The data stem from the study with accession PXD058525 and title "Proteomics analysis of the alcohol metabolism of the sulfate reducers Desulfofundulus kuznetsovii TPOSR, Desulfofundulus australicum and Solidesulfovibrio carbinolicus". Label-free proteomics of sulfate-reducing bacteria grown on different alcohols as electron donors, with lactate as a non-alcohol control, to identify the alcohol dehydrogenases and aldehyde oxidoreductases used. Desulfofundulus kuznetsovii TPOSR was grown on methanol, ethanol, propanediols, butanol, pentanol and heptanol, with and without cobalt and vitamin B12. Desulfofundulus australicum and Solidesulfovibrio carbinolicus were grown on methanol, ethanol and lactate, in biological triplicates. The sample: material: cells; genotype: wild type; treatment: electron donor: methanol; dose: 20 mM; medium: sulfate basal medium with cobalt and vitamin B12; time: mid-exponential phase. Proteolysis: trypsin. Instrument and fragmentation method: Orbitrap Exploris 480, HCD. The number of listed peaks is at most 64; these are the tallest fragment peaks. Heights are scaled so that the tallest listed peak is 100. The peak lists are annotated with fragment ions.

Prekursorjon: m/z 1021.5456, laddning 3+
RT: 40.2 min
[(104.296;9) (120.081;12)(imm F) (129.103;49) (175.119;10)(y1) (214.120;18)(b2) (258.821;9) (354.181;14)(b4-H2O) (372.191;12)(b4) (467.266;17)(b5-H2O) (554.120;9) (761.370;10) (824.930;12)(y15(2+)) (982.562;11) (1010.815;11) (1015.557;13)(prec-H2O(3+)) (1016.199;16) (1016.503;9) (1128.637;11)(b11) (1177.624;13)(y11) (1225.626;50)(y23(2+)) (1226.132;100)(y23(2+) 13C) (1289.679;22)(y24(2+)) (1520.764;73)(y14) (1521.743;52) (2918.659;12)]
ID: VNASIKPSALFSQAKPMDFEGSVEGILAR
Confidence: very likely, 90%
Molecular formula: C136H220N36O42S; Explained intensity: 66%; From protein: L-glutamate gamma-semialdehyde dehydrogenase (C3Y92_01280, A0A4V0YQD7); Order not fixed by the main ion series: V1-N2, A3-S4, P7-F11, S12-A14, P16-D18, F19-A28